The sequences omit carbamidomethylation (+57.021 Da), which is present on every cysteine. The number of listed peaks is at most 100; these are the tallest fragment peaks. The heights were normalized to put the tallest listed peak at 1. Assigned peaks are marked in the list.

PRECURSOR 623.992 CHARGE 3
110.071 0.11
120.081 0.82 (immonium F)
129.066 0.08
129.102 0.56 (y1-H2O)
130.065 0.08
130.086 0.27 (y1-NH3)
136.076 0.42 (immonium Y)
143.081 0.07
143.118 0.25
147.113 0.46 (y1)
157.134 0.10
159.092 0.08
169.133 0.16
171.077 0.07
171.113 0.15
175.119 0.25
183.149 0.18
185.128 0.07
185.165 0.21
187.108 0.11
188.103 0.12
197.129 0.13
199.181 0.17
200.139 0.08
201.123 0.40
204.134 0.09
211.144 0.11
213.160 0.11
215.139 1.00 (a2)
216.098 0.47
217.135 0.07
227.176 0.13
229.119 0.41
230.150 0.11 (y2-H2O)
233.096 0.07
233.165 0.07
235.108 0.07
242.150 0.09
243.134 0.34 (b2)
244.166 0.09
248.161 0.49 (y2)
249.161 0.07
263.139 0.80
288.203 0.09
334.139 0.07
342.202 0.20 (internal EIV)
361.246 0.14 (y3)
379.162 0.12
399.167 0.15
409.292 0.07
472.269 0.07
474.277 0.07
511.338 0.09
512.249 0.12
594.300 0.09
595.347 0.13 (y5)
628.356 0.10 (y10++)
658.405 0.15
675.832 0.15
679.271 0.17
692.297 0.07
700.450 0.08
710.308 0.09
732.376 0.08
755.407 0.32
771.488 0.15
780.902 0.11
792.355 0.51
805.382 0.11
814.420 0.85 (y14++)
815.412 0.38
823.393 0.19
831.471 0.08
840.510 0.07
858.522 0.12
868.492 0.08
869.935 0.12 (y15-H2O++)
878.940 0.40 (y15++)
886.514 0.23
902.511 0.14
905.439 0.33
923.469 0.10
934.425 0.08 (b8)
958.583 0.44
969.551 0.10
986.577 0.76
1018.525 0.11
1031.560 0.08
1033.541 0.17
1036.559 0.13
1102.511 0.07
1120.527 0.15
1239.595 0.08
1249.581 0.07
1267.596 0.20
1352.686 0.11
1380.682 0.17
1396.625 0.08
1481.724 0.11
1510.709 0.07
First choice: LEGGEEYREIVSFLTK
Estimated confidence: 99%
Could also be: none found
Modified residues: none
Molecular formula: C84H132N20O28
Theoretical neutral mass: 1868.9520 Da
Share of listed intensity explained: 33%
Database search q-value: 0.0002
Protein match: 3-methyl-2-oxobutanoate hydroxymethyltransferase (panB, A0A857DKQ3)
Organism: Dehalobacter restrictus
Observed mass: 1868.954 Da
Residues the ladder does not order: G3-E6, Y7-R8, E9-V11, S12-F13

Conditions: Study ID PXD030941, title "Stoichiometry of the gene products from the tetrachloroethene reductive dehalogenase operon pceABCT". Organism(s): Dehalobacter restrictus. Peptides were produced with trypsin as the protease. Instrument: Orbitrap Exploris 480, HCD.